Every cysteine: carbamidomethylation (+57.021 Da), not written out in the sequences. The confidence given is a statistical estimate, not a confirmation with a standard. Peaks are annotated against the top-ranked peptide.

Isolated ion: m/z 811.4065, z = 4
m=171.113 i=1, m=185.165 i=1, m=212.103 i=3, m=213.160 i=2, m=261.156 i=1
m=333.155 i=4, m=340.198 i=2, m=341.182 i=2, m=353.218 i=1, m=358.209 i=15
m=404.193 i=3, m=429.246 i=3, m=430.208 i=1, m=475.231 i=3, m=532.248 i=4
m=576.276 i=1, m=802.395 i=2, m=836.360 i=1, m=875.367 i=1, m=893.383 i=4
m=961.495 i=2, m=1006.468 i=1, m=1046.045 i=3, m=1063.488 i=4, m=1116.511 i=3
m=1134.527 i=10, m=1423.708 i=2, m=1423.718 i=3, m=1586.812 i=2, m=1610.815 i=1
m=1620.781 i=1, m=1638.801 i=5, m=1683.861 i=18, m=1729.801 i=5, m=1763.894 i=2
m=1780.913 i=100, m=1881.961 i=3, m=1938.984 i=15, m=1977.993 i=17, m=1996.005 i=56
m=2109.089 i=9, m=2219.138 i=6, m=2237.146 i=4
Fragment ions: y2 +NK at 261.156, y3 +P at 358.209, y4 +A at 429.246, y15 at 1586.812, y16 +P at 1683.861, y17 +P at 1780.913, y18 +T at 1881.961, y19 +G at 1938.984, y20 +G at 1996.005, y21 +I at 2109.089, y23 +GA at 2237.146, b3 +FGQ at 333.155, b4 +A at 404.193, b5 +A at 475.231, b6 +T at 576.276, b8 +ME at 836.360, b9 +G at 893.383, b10 +I at 1006.468, b11 +G at 1063.488, b12 +A at 1134.527, y3-18 at 340.198, y3-17 at 341.182, y17-17 at 1763.894, y20-18 at 1977.993, y21-18^2 at 1046.045, y23-18 at 2219.138, b9-18 at 875.367, b12-18 at 1116.511, b18-18 at 1638.801, int GI at 171.113, int PN at 212.103, int PAFN at 430.208
Peptide: FGQAATMEGIGAIGGTPPAFNRPAPGAEFAPNK, probability 99%
Modified residues: none
Elemental formula: C145H220N40O43S
Calculated monoisotopic mass: 3241.5979 Da
Intensity explained: 92%
Backbone bonds with an ion: 18 of 32
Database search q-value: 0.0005
From protein: Non-POU domain-containing octamer-binding protein (Nono, Q99K48)
Protein's organism: Mus musculus
Observed mass: 3241.597 Da
Order not fixed by the main ion series: F1-Q3, M7-E8, A19-F29, N32-K33

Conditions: Species of origin: Mus musculus. Sample conditions: material: RNA pull-down eluate from differentiated neuronal cell lysate; extract: desthiobiotinylated RNA affinity purification. Proteolytic enzyme: trypsin. Instrument | Q Exactive HF. The peak lists were processed by MaxQuant, which moves fragments of known charge to their 1+ m/z.